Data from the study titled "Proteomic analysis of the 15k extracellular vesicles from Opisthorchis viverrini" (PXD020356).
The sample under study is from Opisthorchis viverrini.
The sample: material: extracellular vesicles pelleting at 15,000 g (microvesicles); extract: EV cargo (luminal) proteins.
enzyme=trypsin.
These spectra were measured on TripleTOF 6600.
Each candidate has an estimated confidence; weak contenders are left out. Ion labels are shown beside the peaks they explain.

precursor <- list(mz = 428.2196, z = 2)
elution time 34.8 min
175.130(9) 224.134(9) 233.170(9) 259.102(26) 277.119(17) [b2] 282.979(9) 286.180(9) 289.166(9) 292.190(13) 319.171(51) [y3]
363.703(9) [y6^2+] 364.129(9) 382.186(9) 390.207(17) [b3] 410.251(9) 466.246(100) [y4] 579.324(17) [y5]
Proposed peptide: (ac)-SFLFGSR (confidence 98%)
Chemical formula: C40H58N10O11 | Calculated mass: 854.4287 Da | Share of listed intensity explained: 64% | Cleavages seen: 4 of 6 | Protein: SNF7 family protein (X801_09070, A0A1S8WLB0) | Species: Opisthorchis viverrini | Precursor neutral mass: 854.425 Da